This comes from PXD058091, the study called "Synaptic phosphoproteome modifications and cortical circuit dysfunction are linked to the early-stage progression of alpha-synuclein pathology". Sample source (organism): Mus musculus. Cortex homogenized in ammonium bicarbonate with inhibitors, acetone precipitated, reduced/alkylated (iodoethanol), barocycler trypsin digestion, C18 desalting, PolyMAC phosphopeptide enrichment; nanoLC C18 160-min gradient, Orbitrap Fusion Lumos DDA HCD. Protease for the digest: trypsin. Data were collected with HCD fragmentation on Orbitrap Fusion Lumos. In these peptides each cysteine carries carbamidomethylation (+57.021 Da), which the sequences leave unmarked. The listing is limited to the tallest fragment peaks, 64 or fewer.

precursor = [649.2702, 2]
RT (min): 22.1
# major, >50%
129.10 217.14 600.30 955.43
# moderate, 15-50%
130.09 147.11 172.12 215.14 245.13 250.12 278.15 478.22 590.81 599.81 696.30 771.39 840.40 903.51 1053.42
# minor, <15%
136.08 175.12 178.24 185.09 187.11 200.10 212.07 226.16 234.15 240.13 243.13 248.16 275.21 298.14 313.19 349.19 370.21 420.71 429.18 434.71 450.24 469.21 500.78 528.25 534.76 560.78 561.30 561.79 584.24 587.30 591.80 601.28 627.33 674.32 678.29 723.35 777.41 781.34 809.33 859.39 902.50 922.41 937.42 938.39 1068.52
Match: MLDS[+79.9663]PSHTAMK 99%
Chemical formula: C50H85N14O20PS2
Calculated monoisotopic mass: 1296.5244 Da
Precursor error: +1.1 ppm
Share of listed intensity explained: 51%
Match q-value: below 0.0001
Source protein: HEAT repeat-containing protein 5B (Heatr5b, Q8C547)
Stretches of unproven order: M1-L2
Explained peaks:
y1: 147.11
y2: 278.15
y3: 349.19
y4: 450.24
y5: 587.30
y6: 674.32
y7: 771.39
y8: 938.39
y9: 1053.42
b2: 245.13
y1-18: 129.10
y1-17: 130.09
y8-98: 840.40
y8-98^2: 420.71
y9-98: 955.43
y9-98^2: 478.22
y10-98: 1068.52
y10-98^2: 534.76
b4-98: 429.18
b9-98: 922.41
a2: 217.14
internal PS: 185.09